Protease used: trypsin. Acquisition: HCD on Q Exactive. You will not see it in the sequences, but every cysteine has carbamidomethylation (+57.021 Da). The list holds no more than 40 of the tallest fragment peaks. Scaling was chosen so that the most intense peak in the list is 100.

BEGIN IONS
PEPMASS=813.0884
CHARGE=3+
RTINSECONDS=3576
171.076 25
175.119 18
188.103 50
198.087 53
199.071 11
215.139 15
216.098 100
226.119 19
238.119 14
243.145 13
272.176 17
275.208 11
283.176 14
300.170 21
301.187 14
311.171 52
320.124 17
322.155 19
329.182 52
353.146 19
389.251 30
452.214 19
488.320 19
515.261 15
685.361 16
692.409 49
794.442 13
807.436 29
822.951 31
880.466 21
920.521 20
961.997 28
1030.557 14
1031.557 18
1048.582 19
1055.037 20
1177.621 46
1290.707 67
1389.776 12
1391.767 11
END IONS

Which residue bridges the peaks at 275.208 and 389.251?
Gap: 114.043 | Match: asparagine (N) | Residue mass: 114.043

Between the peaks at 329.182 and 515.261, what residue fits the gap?
Taking the difference yields 186.079, in agreement with tryptophan (W), residue mass 186.079.

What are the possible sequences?
  NTLWYDGPTVLEQLDGFVNKK (prob. 99%)

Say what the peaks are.
y2 275.208 | y3 389.251 | y4 488.320 | y6 692.409 | y7 807.436 | y8 920.521 | y9 1048.582 | y10 1177.621 | y11 1290.707 | y12 1389.776 | y14^2+ 794.442 | y15^2+ 822.951 | y16^2+ 880.466 | y17^2+ 961.997 | y18^2+ 1055.037 | b2 216.098 | b3 329.182 | b4 515.261 | y9-17 1031.557 | b2-18 198.087 | b2-17 199.071 | b3-18 311.171 | a2 188.103 | a3 301.187 | internal TL 215.139 | internal NK 243.145 | internal LW-28 272.176 | internal LW 300.170 | internal DGF 320.124

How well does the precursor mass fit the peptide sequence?
Expected m/z 813.0848; deviation +4.4 ppm.